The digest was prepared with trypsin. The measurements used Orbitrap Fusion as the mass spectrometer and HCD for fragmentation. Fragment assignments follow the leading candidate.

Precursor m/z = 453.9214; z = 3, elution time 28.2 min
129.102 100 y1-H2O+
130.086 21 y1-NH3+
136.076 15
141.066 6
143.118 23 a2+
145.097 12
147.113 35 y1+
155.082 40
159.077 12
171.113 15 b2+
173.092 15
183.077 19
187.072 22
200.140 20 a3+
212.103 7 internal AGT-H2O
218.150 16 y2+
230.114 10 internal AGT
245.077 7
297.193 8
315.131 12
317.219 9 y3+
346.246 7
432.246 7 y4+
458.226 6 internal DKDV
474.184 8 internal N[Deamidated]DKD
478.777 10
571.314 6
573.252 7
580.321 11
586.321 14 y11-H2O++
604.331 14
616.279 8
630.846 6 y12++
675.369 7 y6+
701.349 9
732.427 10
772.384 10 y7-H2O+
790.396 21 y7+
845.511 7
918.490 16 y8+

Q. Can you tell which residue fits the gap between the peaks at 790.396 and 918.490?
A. Observed difference: 128.094. Matching residue: lysine (K). Residue mass: 128.095.

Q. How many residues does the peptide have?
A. The peptide is 13 residues long.

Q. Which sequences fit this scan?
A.
#1 VAGTIKN[Deamidated]DKDVAK: high

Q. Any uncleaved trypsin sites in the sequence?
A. Yes: after K6 and K9 (2 in all).

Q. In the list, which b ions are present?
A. b2.

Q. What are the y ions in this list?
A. y1, y2, y3, y4, y6, y7, y8 and y12.

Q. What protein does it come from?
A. AbgT transporter family (ydaH, D5RD76), residues 324 to 336.